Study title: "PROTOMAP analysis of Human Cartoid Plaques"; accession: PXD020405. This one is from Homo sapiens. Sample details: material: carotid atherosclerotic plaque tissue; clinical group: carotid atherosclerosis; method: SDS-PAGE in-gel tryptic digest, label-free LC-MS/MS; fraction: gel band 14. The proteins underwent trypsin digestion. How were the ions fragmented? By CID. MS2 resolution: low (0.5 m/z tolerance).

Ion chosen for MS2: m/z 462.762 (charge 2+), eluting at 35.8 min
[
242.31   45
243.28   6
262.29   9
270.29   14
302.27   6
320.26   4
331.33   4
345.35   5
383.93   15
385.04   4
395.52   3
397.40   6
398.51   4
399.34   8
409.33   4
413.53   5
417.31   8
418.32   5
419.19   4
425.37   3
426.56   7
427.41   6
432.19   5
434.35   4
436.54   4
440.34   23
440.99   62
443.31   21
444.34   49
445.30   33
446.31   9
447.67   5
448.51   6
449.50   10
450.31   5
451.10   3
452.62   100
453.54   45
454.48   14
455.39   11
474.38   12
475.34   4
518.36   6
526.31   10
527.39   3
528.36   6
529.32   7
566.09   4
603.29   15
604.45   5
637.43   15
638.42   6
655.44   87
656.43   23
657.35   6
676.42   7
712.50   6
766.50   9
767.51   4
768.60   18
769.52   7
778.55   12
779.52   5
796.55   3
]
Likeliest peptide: (cam)-VLEELHK
Confidence: 50%
Next best: other (prob. 50%)
Measured neutral mass: 923.509 Da
Assignments:
[
242.31   45 a2
243.28   6 none
262.29   9 none
270.29   14 b2
302.27   6 none
320.26   4 none
331.33   4 none
345.35   5 none
383.93   15 none
385.04   4 none
395.52   3 none
397.40   6 y3
398.51   4 none
399.34   8 b3
409.33   4 none
413.53   5 none
417.31   8 none
418.32   5 none
419.19   4 none
425.37   3 none
426.56   7 none
427.41   6 none
432.19   5 none
434.35   4 none
436.54   4 none
440.34   23 none
440.99   62 none
443.31   21 none
444.34   49 none
445.30   33 none
446.31   9 none
447.67   5 none
448.51   6 none
449.50   10 none
450.31   5 none
451.10   3 none
452.62   100 none
453.54   45 none
454.48   14 none
455.39   11 none
474.38   12 none
475.34   4 none
518.36   6 none
526.31   10 y4
527.39   3 y4 isotope
528.36   6 b4
529.32   7 none
566.09   4 none
603.29   15 none
604.45   5 none
637.43   15 y5-H2O
638.42   6 none
655.44   87 y5
656.43   23 y5 isotope
657.35   6 none
676.42   7 none
712.50   6 none
766.50   9 none
767.51   4 none
768.60   18 y6
769.52   7 y6 isotope
778.55   12 b6
779.52   5 b6 isotope
796.55   3 none
]